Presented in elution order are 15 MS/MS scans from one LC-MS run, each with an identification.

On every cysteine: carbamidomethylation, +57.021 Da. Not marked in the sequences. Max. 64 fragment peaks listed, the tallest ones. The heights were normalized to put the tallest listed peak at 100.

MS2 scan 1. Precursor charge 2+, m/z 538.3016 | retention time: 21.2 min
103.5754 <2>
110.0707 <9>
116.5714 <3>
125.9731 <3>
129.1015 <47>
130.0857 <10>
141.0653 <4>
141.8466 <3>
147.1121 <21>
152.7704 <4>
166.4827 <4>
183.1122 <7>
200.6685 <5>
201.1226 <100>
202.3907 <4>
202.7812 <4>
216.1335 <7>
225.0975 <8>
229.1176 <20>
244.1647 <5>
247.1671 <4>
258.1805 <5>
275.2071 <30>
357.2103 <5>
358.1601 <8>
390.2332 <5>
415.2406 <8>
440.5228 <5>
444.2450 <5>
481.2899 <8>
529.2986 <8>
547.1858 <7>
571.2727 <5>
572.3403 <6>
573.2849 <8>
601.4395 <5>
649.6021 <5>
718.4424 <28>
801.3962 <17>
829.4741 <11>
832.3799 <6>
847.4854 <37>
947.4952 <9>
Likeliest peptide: DIESKLDKK
Est. probability: 99%
Theoretical neutral mass: 1074.5921 Da; Matched intensity: 75%
Matched peaks: 129.1015 is y1-18, 130.0857 is y1-17, 147.1121 is y1, 201.1226 is a2, 216.1335 is internal SK, 229.1176 is b2, 258.1805 is y2-17, 275.2071 is y2, 357.2103 is internal KLD, 358.1601 is b3, 390.2332 is y3, 415.2406 is y7-18^2, 444.2450 is internal SKLD, 529.2986 is prec-18^2, 573.2849 is b5, 718.4424 is y6, 801.3962 is b7, 829.4741 is y7-18, 847.4854 is y7

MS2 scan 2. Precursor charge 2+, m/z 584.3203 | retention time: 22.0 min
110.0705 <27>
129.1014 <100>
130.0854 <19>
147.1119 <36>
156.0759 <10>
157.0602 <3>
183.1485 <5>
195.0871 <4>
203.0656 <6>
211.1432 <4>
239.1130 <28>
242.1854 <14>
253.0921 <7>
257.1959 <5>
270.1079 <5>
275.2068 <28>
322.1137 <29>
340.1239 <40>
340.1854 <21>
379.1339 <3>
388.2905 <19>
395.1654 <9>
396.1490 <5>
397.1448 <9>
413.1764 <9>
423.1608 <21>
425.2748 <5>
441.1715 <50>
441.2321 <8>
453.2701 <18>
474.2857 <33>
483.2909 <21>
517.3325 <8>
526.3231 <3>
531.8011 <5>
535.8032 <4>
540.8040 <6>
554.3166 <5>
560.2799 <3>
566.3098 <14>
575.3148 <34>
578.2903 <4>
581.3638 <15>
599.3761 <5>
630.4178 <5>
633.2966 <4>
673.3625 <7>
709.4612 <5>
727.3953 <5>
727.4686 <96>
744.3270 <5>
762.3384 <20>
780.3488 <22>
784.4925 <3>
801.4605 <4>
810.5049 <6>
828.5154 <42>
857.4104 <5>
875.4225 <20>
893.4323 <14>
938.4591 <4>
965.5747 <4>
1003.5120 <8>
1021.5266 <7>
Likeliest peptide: SDHTPLELKK
Est. probability: 99%
Theoretical neutral mass: 1166.6295 Da; Matched intensity: 87%
Matched peaks: 110.0705 is Imm-H, 129.1014 is y1-18, 130.0854 is y1-17, 147.1119 is y1, 183.1485 is internal PL-28, 203.0656 is b2, 211.1432 is internal PL, 239.1130 is internal HT, 242.1854 is internal LK, 253.0921 is internal DH, 257.1959 is y2-18, 275.2068 is y2, 322.1137 is b3-18, 340.1239 is b3, 340.1854 is internal PLE, 388.2905 is y3, 413.1764 is a4, 423.1608 is b4-18, 441.1715 is b4, 441.2321 is internal TPLE, 453.2701 is internal PLEL, 474.2857 is y8-18^2, 483.2909 is y8^2, 517.3325 is y4, 531.8011 is y9-18^2, 540.8040 is y9^2, 575.3148 is prec-18^2, 581.3638 is internal PLELK, 630.4178 is y5, 633.2966 is b6-18, 709.4612 is y6-18, 727.4686 is y6, 762.3384 is b7-18, 780.3488 is b7, 810.5049 is y7-18, 828.5154 is y7, 875.4225 is b8-18, 893.4323 is b8, 965.5747 is y8, 1003.5120 is b9-18, 1021.5266 is b9

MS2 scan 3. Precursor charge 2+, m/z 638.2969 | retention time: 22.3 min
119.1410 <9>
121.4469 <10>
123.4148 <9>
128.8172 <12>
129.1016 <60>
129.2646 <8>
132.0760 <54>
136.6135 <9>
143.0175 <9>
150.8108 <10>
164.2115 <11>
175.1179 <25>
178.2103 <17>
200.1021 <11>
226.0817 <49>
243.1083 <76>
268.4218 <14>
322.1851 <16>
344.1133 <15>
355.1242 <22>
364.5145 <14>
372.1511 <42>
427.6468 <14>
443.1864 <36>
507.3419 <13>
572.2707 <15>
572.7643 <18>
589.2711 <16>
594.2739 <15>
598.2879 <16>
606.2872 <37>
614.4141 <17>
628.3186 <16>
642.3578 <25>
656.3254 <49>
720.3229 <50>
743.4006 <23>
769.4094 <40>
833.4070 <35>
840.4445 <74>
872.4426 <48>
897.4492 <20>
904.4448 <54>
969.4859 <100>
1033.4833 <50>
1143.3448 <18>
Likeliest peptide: NQEAINHM(+15.99)FR
Est. probability: 99%
Theoretical neutral mass: 1274.5826 Da; Matched intensity: 60%
Matched peaks: 175.1179 is y1, 226.0817 is b2-17, 243.1083 is b2, 322.1851 is y2, 355.1242 is b3-17, 372.1511 is b3, 443.1864 is b4, 572.2707 is y9-18^2, 572.7643 is y9-17^2, 606.2872 is y4, 656.3254 is y5-64, 720.3229 is y5, 769.4094 is y6-64, 833.4070 is y6, 840.4445 is y7-64, 904.4448 is y7, 969.4859 is y8-64, 1033.4833 is y8

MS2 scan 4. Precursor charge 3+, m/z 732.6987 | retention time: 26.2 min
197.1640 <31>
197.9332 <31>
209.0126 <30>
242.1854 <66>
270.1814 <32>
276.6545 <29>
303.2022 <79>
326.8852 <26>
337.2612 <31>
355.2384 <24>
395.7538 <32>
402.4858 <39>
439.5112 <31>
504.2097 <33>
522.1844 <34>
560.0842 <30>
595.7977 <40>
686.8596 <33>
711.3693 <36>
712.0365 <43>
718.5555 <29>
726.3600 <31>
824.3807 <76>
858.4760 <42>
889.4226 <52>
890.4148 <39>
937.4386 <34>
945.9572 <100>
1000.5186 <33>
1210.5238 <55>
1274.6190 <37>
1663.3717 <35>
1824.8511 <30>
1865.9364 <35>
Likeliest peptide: LKLNM(+15.99)EIKEQEGTM(+15.99)TDGVK
Est. probability: 90%
Theoretical neutral mass: 2195.0814 Da; Matched intensity: 42%
Matched peaks: 242.1854 is b2, 303.2022 is y3, 337.2612 is b3-18, 504.2097 is internal LNM(+15.99)E, 686.8596 is b11^2, 711.3693 is prec-64^3, 726.3600 is y13^2, 824.3807 is y8, 858.4760 is b7, 889.4226 is y9-64, 1210.5238 is y11, 1274.6190 is y12-64

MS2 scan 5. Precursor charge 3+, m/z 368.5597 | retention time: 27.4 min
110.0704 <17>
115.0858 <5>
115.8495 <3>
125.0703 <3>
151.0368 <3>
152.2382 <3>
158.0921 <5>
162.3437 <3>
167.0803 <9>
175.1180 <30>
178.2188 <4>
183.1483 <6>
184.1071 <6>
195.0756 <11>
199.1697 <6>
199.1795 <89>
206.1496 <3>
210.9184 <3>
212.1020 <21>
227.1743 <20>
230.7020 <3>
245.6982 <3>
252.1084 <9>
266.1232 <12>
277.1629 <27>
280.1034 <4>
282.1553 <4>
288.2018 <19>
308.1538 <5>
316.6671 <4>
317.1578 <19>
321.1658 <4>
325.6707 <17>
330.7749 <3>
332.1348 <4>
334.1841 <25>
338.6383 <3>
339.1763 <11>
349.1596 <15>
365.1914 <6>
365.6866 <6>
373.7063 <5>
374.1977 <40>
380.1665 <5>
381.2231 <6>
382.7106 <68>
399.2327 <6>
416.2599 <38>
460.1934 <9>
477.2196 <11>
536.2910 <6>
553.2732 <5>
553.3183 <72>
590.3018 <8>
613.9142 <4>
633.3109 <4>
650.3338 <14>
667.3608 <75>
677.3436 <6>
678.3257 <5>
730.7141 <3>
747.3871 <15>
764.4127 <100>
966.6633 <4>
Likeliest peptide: ILLPNHQIR
Est. probability: 99%
Theoretical neutral mass: 1102.6611 Da; Matched intensity: 80%
Matched peaks: 110.0704 is Imm-H, 158.0921 is y1-17, 175.1180 is y1, 184.1071 is internal PN-28, 199.1795 is a2, 212.1020 is internal PN, 227.1743 is b2, 252.1084 is internal NH, 266.1232 is internal HQ, 277.1629 is y4^2, 288.2018 is y2, 325.6707 is y5-17^2, 334.1841 is y5^2, 349.1596 is internal PNH, 374.1977 is y6-17^2, 380.1665 is internal NHQ, 382.7106 is y6^2, 399.2327 is y3-17, 416.2599 is y3, 477.2196 is internal PNHQ, 536.2910 is y4-17, 553.3183 is y4, 590.3018 is internal PNHQI, 650.3338 is y5-17, 667.3608 is y5, 747.3871 is y6-17, 764.4127 is y6

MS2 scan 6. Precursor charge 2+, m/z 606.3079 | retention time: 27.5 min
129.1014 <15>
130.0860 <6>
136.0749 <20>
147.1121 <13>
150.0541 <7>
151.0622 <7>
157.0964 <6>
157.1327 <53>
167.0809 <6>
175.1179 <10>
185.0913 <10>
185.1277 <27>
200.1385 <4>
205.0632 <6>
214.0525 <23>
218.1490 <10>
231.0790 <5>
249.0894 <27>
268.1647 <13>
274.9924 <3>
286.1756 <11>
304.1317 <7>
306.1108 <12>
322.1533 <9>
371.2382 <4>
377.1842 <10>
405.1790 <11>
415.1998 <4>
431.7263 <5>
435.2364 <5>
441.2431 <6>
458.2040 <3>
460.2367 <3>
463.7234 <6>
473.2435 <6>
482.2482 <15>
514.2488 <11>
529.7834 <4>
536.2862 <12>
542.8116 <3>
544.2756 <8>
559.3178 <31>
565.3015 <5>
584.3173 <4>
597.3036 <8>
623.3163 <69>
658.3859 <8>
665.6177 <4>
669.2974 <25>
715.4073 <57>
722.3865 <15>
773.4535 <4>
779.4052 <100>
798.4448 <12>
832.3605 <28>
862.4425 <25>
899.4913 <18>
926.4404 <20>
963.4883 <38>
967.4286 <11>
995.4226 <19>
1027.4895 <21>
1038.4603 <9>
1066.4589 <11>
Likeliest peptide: AITM(+15.99)GVSTIM(+15.99)R
Est. probability: 99%
Theoretical neutral mass: 1210.6050 Da; Matched intensity: 69%
Matched peaks: 129.1014 is internal GV-28, 157.0964 is internal GV, 157.1327 is a2, 175.1179 is y1, 185.1277 is b2, 205.0632 is internal M(+15.99)G, 231.0790 is internal TM(+15.99)-18, 249.0894 is internal TM(+15.99), 268.1647 is b3-18, 286.1756 is b3, 304.1317 is internal M(+15.99)GV, 306.1108 is internal TM(+15.99)G, 322.1533 is y2, 371.2382 is y3-64, 405.1790 is internal TM(+15.99)GV, 415.1998 is b4-18, 431.7263 is y8-64^2, 435.2364 is y3, 463.7234 is y8^2, 482.2482 is y9-64^2, 514.2488 is y9^2, 536.2862 is y4, 559.3178 is y5-64, 597.3036 is prec-18^2, 623.3163 is y5, 658.3859 is y6-64, 715.4073 is y7-64, 722.3865 is y6, 779.4052 is y7, 862.4425 is y8-64, 926.4404 is y8, 963.4883 is y9-64, 1027.4895 is y9

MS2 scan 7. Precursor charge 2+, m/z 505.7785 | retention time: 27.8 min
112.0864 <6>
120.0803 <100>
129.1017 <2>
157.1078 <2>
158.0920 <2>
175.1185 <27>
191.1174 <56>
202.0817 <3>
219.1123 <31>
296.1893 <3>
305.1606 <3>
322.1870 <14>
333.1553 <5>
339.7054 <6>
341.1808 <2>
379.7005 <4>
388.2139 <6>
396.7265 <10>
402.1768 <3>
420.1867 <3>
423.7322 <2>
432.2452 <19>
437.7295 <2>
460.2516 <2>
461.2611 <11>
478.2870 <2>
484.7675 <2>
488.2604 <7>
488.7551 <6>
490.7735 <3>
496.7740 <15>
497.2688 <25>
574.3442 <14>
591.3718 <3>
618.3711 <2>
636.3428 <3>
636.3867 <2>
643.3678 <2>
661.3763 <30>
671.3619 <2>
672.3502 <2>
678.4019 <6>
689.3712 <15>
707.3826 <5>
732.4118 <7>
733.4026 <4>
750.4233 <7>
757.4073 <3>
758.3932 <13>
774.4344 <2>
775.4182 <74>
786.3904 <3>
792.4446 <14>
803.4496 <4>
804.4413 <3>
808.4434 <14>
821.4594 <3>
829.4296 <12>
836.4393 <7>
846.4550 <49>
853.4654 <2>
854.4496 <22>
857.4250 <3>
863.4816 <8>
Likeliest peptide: FANSLRFR
Est. probability: 99%
Theoretical neutral mass: 1009.5457 Da; Matched intensity: 82%
Matched peaks: 112.0864 is Imm-R-17, 120.0803 is Imm-F, 157.1078 is y1-18, 158.0920 is y1-17, 175.1185 is y1, 191.1174 is a2, 202.0817 is internal NS, 219.1123 is b2, 296.1893 is y4^2, 305.1606 is a3, 322.1870 is y2, 333.1553 is b3, 339.7054 is y5^2, 388.2139 is y6-17^2, 396.7265 is y6^2, 402.1768 is b4-18, 420.1867 is b4, 423.7322 is y7-17^2, 432.2452 is y7^2, 461.2611 is y3-17, 478.2870 is y3, 496.7740 is prec-18^2, 497.2688 is prec-17^2, 574.3442 is y4-17, 591.3718 is y4, 661.3763 is y5-17, 671.3619 is b6-18, 672.3502 is b6-17, 678.4019 is y5, 689.3712 is b6, 774.4344 is y6-18, 775.4182 is y6-17, 792.4446 is y6, 808.4434 is a7, 836.4393 is b7, 846.4550 is y7-17, 863.4816 is y7

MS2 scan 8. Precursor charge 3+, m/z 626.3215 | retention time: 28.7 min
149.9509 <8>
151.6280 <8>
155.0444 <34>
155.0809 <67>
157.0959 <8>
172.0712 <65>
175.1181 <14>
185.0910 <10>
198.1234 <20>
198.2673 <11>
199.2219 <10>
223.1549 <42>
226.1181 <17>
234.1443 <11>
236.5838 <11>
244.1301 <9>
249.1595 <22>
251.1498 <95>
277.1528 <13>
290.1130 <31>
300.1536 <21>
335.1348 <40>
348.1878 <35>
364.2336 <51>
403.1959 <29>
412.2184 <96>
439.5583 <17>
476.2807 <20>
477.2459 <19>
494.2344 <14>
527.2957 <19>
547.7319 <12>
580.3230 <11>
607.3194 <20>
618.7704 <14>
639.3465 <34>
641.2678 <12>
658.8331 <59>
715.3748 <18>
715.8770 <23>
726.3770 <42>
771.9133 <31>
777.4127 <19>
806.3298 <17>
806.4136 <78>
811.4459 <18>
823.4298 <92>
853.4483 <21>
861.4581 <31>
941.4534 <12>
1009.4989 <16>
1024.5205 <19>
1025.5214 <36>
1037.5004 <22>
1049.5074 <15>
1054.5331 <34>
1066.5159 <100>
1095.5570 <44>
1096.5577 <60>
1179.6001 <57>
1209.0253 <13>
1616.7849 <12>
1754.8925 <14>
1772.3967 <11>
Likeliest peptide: GNYILHIGGEPSYKNSK
Est. probability: 99%
Theoretical neutral mass: 1875.9479 Da; Matched intensity: 61%
Matched peaks: 155.0444 is b2-17, 157.0959 is internal PS-28, 172.0712 is b2, 185.0910 is internal PS, 223.1549 is internal LH-28, 234.1443 is y2, 249.1595 is internal YI-28, 251.1498 is internal LH, 277.1528 is internal YI, 335.1348 is b3, 348.1878 is y3, 364.2336 is internal ILH, 412.2184 is y7^2, 476.2807 is y4, 527.2957 is internal YILH, 607.3194 is y16^3, 639.3465 is y5, 658.8331 is y12^2, 715.3748 is y13^2, 715.8770 is y13^2 M+1, 726.3770 is y6, 771.9133 is y14^2, 811.4459 is b7, 823.4298 is y7, 853.4483 is y15^2, 1009.4989 is y9, 1037.5004 is b10-17, 1054.5331 is b10, 1066.5159 is y10, 1179.6001 is y11

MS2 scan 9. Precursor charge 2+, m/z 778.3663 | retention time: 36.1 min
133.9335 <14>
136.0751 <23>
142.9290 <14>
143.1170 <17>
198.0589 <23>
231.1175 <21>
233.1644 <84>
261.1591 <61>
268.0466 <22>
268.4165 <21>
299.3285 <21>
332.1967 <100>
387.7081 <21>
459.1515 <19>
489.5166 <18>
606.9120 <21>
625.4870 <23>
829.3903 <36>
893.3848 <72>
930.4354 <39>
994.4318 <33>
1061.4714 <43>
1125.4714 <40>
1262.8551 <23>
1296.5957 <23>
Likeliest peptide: FIAVMTPM(+15.99)CENVK
Est. probability: 90%
Theoretical neutral mass: 1554.7244 Da; Matched intensity: 63%
Matched peaks: 231.1175 is internal VM, 233.1644 is a2, 261.1591 is b2, 332.1967 is b3, 829.3903 is y7-64, 893.3848 is y7, 930.4354 is y8-64, 994.4318 is y8, 1061.4714 is y9-64, 1125.4714 is y9

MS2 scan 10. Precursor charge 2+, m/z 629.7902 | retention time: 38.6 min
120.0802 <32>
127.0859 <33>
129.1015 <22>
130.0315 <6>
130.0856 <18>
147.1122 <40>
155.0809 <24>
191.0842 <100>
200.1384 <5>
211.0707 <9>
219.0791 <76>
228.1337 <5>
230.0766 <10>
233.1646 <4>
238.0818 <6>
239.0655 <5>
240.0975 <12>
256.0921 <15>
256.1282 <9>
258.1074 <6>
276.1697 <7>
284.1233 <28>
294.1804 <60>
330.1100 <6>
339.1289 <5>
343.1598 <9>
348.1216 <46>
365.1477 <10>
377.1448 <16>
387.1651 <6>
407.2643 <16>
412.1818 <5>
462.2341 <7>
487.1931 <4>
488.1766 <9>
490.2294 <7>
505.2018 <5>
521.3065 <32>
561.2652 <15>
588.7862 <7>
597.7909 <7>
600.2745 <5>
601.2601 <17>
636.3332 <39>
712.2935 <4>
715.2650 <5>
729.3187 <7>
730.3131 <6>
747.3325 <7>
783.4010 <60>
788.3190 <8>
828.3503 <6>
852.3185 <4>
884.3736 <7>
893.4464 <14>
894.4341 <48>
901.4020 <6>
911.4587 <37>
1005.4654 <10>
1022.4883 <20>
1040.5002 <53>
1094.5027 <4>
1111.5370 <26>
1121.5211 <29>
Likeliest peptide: M(+15.99)AEQFDNLFK
Est. probability: 99%
Theoretical neutral mass: 1257.5700 Da; Matched intensity: 78%
Matched peaks: 120.0802 is Imm-F, 129.1015 is y1-18, 130.0856 is y1-17, 147.1122 is y1, 155.0809 is b2-64, 191.0842 is a2, 200.1384 is internal NL-28, 219.0791 is b2, 228.1337 is internal NL, 230.0766 is internal DN, 240.0975 is internal EQ-18, 258.1074 is internal EQ, 276.1697 is y2-18, 284.1233 is b3-64, 294.1804 is y2, 330.1100 is b3-18, 343.1598 is internal DNL, 348.1216 is b3, 377.1448 is internal FDN, 407.2643 is y3, 412.1818 is b4-64, 490.2294 is internal FDNL, 505.2018 is internal QFDN, 521.3065 is y4, 597.7909 is prec-64^2, 636.3332 is y5, 783.4010 is y6, 788.3190 is b7-64, 852.3185 is b7, 893.4464 is y7-18, 894.4341 is y7-17, 901.4020 is b8-64, 911.4587 is y7, 1022.4883 is y8-18, 1040.5002 is y8, 1094.5027 is y9-17, 1111.5370 is y9

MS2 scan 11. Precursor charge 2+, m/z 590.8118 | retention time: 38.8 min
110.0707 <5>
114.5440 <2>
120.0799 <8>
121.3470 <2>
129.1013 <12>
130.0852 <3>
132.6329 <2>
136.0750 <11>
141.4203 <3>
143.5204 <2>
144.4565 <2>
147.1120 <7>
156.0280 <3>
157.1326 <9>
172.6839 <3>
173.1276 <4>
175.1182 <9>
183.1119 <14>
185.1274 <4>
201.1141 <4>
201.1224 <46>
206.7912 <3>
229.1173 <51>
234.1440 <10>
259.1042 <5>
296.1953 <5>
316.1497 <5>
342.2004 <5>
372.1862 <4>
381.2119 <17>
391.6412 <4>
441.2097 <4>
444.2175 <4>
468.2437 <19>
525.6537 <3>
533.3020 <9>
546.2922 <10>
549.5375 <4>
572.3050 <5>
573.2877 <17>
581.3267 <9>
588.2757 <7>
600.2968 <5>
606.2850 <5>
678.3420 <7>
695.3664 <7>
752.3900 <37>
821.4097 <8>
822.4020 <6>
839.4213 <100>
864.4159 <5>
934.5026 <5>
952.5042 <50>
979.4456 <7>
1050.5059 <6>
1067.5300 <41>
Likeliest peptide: IDISGNLSFSK
Est. probability: 99%
Theoretical neutral mass: 1179.6136 Da; Matched intensity: 74%
Matched peaks: 120.0799 is Imm-F, 129.1013 is y1-18, 130.0852 is y1-17, 147.1120 is y1, 201.1224 is a2, 229.1173 is b2, 234.1440 is y2, 259.1042 is internal SGN, 316.1497 is internal DIS, 342.2004 is b3, 372.1862 is internal ISGN, 381.2119 is y3, 468.2437 is y4, 572.3050 is a6, 581.3267 is y5, 600.2968 is b6, 678.3420 is y6-17, 695.3664 is y6, 752.3900 is y7, 821.4097 is y8-18, 822.4020 is y8-17, 839.4213 is y8, 934.5026 is y9-18, 952.5042 is y9, 1050.5059 is y10-17, 1067.5300 is y10

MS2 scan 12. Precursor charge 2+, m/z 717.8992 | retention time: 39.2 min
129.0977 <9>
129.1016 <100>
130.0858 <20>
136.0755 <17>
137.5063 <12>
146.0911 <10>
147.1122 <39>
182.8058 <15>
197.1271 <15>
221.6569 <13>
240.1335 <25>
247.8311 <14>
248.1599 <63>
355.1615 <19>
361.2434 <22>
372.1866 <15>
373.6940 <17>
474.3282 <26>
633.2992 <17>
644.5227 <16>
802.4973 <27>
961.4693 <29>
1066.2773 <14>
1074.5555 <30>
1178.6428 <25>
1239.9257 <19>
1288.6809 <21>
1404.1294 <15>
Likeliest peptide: KQDNFLSQILTK
Est. probability: 99%
Theoretical neutral mass: 1433.7878 Da; Matched intensity: 74%
Matched peaks: 129.1016 is y1-18, 130.0858 is y1-17, 147.1122 is y1, 240.1335 is b2-17, 248.1599 is y2, 355.1615 is b3-17, 361.2434 is y3, 372.1866 is b3, 373.6940 is b6^2, 474.3282 is y4, 633.2992 is b5, 802.4973 is y7, 961.4693 is b8, 1074.5555 is b9, 1178.6428 is y10, 1288.6809 is b11

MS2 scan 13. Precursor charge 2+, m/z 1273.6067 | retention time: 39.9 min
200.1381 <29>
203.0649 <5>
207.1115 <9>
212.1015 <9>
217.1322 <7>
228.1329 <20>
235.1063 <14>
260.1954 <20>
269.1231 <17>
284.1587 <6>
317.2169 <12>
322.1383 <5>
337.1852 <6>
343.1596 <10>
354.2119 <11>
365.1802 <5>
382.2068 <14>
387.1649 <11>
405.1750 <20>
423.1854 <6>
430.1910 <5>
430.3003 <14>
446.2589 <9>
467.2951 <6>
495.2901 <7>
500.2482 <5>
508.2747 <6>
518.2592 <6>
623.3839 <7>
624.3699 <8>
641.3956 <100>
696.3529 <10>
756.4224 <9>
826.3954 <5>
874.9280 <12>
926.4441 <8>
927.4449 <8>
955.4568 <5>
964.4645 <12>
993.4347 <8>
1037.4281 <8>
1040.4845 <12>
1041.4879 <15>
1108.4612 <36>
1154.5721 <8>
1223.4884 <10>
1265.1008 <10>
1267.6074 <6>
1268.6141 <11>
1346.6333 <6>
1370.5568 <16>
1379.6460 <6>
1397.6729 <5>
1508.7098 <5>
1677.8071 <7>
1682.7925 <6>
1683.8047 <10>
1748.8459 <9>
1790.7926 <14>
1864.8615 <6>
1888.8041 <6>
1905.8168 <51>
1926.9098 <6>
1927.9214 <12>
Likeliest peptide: YASTIFDAGTYRGTGNDDPNGLLK
Est. probability: 90%
Theoretical neutral mass: 2545.2085 Da; Matched intensity: 49%
Matched peaks: 207.1115 is a2, 212.1015 is internal PN, 235.1063 is b2, 260.1954 is y2, 269.1231 is internal PNG, 322.1383 is b3, 382.2068 is internal PNGL, 405.1750 is b4-18, 423.1854 is b4, 430.3003 is y4, 495.2901 is internal PNGLL, 518.2592 is b5-18, 624.3699 is y6-17, 641.3956 is y6, 756.4224 is y7, 874.9280 is y17^2, 1265.1008 is prec-17^2, 1346.6333 is b12, 1677.8071 is y16, 1748.8459 is y17, 1790.7926 is b17, 1888.8041 is b18-17, 1905.8168 is b18
Probably co-isolated: NIDSSTPFGTQQNLNTESYEGIK/2 at m/z 1272.09, with 228.1329 is b2, 317.2169 is y3, 343.1596 is b3, 430.1910 is b4, 446.2589 is y4, 696.3529 is y6, 926.4441 is y8, 1040.4845 is y9, 1267.6074 is y11

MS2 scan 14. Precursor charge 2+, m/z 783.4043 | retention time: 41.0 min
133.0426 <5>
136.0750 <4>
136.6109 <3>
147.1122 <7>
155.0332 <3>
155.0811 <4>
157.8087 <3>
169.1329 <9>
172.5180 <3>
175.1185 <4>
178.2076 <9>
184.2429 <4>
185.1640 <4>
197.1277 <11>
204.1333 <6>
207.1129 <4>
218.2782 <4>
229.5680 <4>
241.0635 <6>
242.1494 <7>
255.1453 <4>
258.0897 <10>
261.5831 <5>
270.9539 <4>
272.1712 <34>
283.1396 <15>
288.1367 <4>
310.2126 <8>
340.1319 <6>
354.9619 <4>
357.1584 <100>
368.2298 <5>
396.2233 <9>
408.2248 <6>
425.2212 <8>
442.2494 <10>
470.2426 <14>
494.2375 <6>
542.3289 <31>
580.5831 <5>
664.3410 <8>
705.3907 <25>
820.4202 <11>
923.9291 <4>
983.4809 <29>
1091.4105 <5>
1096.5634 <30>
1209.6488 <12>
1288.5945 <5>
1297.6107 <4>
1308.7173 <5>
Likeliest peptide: CPVILYDYPANIK
Est. probability: 99%
Theoretical neutral mass: 1564.7960 Da; Matched intensity: 66%
Matched peaks: 133.0426 is a1, 136.0750 is Imm-Y, 147.1122 is y1, 169.1329 is internal PV-28, 197.1277 is internal PV, 258.0897 is b2, 283.1396 is internal PAN, 310.2126 is internal PVI, 357.1584 is b3, 396.2233 is internal PANI, 442.2494 is a4, 470.2426 is b4, 542.3289 is y5, 705.3907 is y6, 820.4202 is y7, 983.4809 is y8, 1096.5634 is y9, 1209.6488 is y10, 1288.5945 is b11-18, 1308.7173 is y11

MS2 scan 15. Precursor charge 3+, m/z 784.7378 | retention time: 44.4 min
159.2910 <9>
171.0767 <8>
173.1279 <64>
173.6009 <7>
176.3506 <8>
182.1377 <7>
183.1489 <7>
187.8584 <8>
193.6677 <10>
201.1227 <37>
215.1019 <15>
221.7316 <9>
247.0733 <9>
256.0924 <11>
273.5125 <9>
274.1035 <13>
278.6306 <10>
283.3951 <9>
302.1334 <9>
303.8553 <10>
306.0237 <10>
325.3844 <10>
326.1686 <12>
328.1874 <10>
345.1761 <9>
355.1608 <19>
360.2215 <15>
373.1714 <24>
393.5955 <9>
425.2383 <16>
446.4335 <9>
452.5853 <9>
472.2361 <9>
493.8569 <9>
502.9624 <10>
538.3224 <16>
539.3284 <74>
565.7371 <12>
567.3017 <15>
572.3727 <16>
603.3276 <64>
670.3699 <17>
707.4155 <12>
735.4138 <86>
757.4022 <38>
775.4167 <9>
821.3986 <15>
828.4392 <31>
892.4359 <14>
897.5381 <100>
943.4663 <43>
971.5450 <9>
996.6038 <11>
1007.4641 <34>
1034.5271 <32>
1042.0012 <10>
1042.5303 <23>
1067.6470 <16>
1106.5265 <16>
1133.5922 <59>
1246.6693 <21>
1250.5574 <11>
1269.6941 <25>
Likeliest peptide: GITNLHVPSDVIVDASMPAM(+15.99)IR
Est. probability: 90%
Theoretical neutral mass: 2351.1977 Da; Matched intensity: 52%
Matched peaks: 256.0924 is internal DAS-18, 274.1035 is internal DAS, 302.1334 is internal SDV, 328.1874 is internal DVI, 373.1714 is internal VDAS, 539.3284 is y5-64, 567.3017 is b11^2, 603.3276 is y5, 670.3699 is y6-64, 707.4155 is a7, 735.4138 is b7, 757.4022 is b15-18^2, 821.3986 is y7, 828.4392 is y8-64, 892.4359 is y8, 943.4663 is y9-64, 1007.4641 is y9, 1034.5271 is b10, 1042.5303 is y10-64, 1106.5265 is y10, 1133.5922 is b11, 1246.6693 is b12

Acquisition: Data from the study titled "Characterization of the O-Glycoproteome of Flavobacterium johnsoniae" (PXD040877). The sample derives from Flavobacterium johnsoniae UW101. Sample details: strain: UW101; extract: SDS-PAGE gel bands, trypsin digest. The digestion used trypsin. Measurements were performed with Orbitrap Fusion Lumos as the instrument.